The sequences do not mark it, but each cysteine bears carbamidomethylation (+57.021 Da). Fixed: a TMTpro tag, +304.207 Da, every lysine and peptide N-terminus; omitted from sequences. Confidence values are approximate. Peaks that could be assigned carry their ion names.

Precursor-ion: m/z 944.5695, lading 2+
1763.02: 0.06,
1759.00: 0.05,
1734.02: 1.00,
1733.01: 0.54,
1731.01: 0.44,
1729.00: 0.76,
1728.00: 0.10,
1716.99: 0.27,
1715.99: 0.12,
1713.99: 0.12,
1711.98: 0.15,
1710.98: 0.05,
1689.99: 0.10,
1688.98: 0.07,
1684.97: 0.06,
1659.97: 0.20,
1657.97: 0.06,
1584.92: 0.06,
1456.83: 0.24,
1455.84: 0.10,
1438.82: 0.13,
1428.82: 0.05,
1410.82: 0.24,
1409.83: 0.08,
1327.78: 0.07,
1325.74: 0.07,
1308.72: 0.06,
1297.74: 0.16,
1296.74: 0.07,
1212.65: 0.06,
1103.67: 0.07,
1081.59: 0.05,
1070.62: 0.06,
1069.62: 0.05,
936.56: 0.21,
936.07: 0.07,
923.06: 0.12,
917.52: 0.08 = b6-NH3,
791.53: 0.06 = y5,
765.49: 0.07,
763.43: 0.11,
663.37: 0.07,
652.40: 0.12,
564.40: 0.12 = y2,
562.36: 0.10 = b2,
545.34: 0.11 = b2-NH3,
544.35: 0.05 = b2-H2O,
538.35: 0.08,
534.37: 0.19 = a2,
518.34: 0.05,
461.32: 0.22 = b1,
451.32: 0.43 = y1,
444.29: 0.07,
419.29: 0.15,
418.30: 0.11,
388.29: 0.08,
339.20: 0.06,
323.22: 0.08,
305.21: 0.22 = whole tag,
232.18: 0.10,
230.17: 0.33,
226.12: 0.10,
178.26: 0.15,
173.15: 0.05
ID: RTPFGAYGGLLK - 90%
Modifications: only the fixed ones; Calculated mass: 1887.1227 Da; Precursor error: +0.9 ppm; Intensity explained: 17%; Backbone bonds with an ion: 5 of 11; Observed mass: 1887.124 Da; Order not shown by the fragments: P3-Y7, G8-L10

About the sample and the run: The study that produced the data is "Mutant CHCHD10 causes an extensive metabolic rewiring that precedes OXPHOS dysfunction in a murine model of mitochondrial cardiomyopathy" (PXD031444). The sample material stems from Mus musculus. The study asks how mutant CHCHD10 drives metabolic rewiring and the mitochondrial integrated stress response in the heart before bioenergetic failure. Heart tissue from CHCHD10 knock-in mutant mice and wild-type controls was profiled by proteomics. Conditions of this sample: material: heart. Cleavage enzyme: trypsin. These are HCD spectra acquired on Orbitrap Fusion Lumos.